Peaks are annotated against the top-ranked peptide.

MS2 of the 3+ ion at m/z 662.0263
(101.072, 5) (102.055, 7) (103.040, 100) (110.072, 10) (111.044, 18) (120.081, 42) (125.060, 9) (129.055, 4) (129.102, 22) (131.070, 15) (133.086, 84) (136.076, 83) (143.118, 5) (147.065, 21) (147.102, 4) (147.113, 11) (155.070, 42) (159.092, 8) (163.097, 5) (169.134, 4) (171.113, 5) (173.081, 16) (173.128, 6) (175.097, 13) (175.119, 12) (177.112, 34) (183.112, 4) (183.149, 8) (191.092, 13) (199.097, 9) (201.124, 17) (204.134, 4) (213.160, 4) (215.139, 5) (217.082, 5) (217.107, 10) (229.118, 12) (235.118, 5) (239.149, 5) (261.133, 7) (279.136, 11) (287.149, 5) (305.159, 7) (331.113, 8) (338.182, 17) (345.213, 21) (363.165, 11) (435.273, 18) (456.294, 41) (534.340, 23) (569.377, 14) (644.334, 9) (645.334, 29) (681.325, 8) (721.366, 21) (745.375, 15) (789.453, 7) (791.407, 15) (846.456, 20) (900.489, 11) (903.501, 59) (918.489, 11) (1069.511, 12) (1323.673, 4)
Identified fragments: 175.119 y1, 456.294 y4, 569.377 y5, 789.453 y7, 903.501 y9, 435.273 b4, 534.340 b5, 900.489 b9-18, 110.072 immonium H, 136.076 immonium Y
Best match: VVVHVPDATYGGGYIPLAR
Certainty: high
Competing matches: none close
Molecular formula: C92H142N24O25; Precursor mass error: -0.4 ppm; Share of listed intensity explained: 25%; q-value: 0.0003; Precursor neutral mass: 1983.057 Da; Stretches of unproven order: V1-H4, P6-Y10, G13-Y14, P16-A18

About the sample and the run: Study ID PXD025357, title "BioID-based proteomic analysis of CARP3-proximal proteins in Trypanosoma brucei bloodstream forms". Sample species: Trypanosoma brucei. Sample details: material: cells; time: bloodstream form. The protease used was trypsin. The instrument was Q Exactive. Fragment m/z values are singly charged equivalents where a charge could be assigned, and as recorded otherwise.